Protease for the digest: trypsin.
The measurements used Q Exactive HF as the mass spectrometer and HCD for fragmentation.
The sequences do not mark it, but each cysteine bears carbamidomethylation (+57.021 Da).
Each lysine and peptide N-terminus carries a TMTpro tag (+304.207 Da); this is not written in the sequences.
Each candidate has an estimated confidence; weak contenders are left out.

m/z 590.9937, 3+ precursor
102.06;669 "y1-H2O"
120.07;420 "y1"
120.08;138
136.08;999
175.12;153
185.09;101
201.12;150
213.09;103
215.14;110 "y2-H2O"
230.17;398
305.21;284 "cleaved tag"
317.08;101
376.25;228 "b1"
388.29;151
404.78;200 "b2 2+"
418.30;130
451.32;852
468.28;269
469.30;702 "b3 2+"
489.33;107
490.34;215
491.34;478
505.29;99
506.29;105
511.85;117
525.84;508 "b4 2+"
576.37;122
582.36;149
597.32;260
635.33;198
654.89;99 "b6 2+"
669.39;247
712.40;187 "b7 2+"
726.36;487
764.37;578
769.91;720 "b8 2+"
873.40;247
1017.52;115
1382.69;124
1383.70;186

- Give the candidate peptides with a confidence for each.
  AKELEEDDLT 0.99

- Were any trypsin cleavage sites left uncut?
  1 (after K2).

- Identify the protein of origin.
  Alpha-soluble NSF attachment protein 2 (ASNAP2, Q9SPE6), residues 280 to 289; number of other genes with the same peptide: 2.

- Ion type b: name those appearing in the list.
  b1, b2, b3, b4, b6, b7 and b8.